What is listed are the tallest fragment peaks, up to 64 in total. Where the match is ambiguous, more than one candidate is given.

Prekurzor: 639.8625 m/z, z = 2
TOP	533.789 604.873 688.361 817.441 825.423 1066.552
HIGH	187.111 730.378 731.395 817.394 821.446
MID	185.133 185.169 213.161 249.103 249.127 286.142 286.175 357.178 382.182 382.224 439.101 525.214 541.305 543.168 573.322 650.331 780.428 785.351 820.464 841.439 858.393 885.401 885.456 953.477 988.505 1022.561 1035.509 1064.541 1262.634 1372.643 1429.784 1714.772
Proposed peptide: VLIQHDDIAVR
Confidence in the match: probable
Formula: C56H95N17O17
Monoisotopic mass: 1277.7092 Da
Precursor error: +1.0 ppm
Intensity explained: 31%
Backbone bonds with an ion: 4 of 10
Order not fixed by the main ion series: V1-L2, D6-R11
Fragment assignments:
ion	m/z
y7	825.42
y6	688.36
y9++	533.79
y9	1066.55
b2	213.16
y8	953.48
b9-NH3	988.51

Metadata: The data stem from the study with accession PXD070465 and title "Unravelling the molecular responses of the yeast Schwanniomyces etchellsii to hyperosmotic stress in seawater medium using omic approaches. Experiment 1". Experimental condition: organism: Schwanniomyces etchellsii; strain: CECT 11406; material: yeast cells. Proteins were proteolysed with trypsin. Acquired on TripleTOF 6600+.